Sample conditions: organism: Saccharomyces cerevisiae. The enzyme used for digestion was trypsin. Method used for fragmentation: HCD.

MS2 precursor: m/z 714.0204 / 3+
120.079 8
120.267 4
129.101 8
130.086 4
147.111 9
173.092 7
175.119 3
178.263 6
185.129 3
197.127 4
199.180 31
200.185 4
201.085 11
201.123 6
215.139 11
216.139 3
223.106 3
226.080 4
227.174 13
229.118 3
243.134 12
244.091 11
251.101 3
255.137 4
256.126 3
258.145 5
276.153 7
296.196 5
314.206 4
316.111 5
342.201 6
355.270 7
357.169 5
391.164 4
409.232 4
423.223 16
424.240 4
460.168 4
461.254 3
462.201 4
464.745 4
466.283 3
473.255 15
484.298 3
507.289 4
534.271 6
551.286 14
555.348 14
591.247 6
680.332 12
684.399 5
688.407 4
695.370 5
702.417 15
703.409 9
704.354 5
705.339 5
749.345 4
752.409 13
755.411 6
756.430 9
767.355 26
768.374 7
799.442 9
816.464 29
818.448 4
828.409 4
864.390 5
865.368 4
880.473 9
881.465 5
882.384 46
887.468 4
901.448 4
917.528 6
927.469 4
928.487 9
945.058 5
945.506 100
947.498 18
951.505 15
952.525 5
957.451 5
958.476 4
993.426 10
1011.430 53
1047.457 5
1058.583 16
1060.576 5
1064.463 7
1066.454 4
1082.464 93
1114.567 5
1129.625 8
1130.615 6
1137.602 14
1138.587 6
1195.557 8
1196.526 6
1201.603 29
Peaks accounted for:
147.111  y1 +K
276.153  y2 +E
423.223  y3 +F
551.286  y4 +Q
680.332  y5 +E
767.355  y6 +S
882.384  y7 +D
1011.430  y8 +E
1082.464  y9 +A
1195.557  y10 +I
355.270  b3 +KLI
555.348  b5 +EA
702.417  b6 +F
816.464  b7 +N
945.506  b8 +E
473.255  b8^2
1058.583  b9 +I
1129.625  b10 +A
129.101  y1-H2O
130.086  y1-NH3
258.145  y2-H2O
749.345  y6-H2O
864.390  y7-H2O
865.368  y7-NH3
993.426  y8-H2O
1064.463  y9-H2O
684.399  b6-H2O
799.442  b7-NH3
928.487  b8-NH3
464.745  b8-NH3^2
173.092  internal EA-CO
185.129  internal IA
201.085  internal EA
215.139  internal IE-CO
243.134  internal IE
244.091  internal NE
316.111  internal AED
391.164  internal FNE
460.168  internal DSEQ
462.201  internal EAFN
120.079  Imm-F
Call: KLIEAFNEIAEDSEQFEK
Probability: 99%
Runners-up: none close
PTMs: none; Molecular formula: C95H146N22O34; Monoisotopic mass: 2139.0372 Da; Intensity explained: 63%; Bond coverage: 14 of 17; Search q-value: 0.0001
Another precursor seems to contribute: IISYAQGFM[Oxidation]LIR [z=2] - y1 175.119, b2 227.174, b3 314.206, y6 752.409, y7 880.473, y8 951.505, y9 1114.567, y10 1201.603